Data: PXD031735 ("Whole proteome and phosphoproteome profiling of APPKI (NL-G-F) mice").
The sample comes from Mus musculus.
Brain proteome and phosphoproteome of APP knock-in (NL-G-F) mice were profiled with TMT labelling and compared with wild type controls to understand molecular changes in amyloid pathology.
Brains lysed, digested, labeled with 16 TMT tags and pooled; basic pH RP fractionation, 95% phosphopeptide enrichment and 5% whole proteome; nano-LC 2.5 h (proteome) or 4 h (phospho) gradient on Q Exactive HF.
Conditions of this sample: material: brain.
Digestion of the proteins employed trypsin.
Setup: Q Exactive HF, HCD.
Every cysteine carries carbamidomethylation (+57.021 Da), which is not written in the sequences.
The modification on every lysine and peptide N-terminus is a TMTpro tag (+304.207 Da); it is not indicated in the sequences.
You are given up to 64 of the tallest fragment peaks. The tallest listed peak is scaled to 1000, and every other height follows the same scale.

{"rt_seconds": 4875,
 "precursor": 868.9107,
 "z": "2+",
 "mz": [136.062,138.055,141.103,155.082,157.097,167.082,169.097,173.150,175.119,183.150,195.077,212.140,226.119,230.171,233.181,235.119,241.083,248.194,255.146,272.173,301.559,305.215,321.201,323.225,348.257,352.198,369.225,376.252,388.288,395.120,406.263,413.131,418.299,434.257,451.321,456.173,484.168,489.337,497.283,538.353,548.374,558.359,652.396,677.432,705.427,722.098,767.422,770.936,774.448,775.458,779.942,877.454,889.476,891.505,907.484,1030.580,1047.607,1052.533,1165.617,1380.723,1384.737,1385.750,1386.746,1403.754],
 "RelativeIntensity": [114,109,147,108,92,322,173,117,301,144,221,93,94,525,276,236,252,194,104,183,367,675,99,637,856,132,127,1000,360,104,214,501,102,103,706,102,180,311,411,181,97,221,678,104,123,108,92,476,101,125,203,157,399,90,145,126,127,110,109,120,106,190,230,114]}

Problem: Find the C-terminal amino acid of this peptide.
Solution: Residue: lysine (K).

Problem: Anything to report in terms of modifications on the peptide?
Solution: Yep: phosphorylation on S3 and phosphorylation on S5.

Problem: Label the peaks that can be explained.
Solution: y1 +K (451.321), y2 +S (538.353), y4 +GG (652.396), y5 +D (767.422), b1 +A (376.252), b2 +L (489.337), b3-H3PO4 (558.359), b4-H3PO4 (705.427), a1 (348.257), tag ion (305.215)

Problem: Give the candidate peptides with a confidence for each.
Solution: ALS[+79.9663]FS[+79.9663]DGGSK
Confidence: 99%

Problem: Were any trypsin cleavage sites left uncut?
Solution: No missed sites.

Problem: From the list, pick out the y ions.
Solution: y1, y2, y4 and y5.